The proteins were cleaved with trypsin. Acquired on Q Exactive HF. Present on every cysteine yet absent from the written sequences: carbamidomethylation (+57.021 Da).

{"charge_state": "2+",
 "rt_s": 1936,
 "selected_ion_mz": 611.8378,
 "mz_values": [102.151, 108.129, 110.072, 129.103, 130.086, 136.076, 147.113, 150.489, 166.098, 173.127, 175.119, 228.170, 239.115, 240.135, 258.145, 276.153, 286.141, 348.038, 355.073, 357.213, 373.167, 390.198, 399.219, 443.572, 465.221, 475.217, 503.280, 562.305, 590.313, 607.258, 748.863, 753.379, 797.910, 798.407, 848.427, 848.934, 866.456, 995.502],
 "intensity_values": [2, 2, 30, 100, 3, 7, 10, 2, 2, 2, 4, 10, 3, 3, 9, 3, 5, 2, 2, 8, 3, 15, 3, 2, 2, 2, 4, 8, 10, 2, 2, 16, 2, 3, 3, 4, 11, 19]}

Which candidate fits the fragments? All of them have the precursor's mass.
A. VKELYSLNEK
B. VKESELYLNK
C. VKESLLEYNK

A, namely VKELYSLNEK. Ion matches (b and y): 11 for A, 6 for B and 6 for C.

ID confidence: 99%
Ions assigned: 147.113 is y1, 276.153 is y2, 390.198 is y3, 503.280 is y4, 590.313 is y5, 753.379 is y6, 866.456 is y7, 995.502 is y8, 562.305 is y9^2, 228.170 is b2, 357.213 is b3, 129.103 is y1-H2O, 130.086 is y1-NH3, 258.145 is y2-H2O, 373.167 is y3-NH3, 136.076 is Imm-Y